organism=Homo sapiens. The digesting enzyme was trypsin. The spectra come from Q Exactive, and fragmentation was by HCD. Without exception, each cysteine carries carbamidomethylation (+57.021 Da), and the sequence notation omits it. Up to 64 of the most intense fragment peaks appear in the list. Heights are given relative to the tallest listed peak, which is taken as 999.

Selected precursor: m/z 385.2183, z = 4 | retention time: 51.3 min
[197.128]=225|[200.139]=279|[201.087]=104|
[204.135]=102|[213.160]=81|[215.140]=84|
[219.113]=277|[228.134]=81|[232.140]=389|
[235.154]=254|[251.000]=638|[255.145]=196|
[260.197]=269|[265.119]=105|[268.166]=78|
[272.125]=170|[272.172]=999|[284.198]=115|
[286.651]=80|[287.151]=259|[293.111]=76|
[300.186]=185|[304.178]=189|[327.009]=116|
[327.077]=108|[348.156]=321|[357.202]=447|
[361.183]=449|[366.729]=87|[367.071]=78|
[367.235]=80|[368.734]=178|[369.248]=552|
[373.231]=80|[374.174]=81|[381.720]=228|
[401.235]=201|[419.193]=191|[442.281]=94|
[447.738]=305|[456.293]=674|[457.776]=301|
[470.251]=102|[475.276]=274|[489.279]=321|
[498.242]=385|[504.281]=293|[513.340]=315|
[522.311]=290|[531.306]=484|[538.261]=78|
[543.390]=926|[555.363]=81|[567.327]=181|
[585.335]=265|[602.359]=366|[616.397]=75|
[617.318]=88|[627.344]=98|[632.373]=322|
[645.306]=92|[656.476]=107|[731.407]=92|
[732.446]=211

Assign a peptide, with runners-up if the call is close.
{"FRLNLYELKEGR": "99%"}

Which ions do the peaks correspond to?
232.140 (y2) | 287.151 (b2-NH3) | 304.178 (b2) | 357.202 (y6-H2O^2) | 361.183 (y3) | 447.738 (y7^2) | 489.279 (y4) | 504.281 (y8^2) | 531.306 (b4) | 585.335 (y5-NH3) | 602.359 (y5) | 731.407 (y6)

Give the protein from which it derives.
Proteasome subunit beta type-3 (PSMB3, P49720), residues 69 to 80.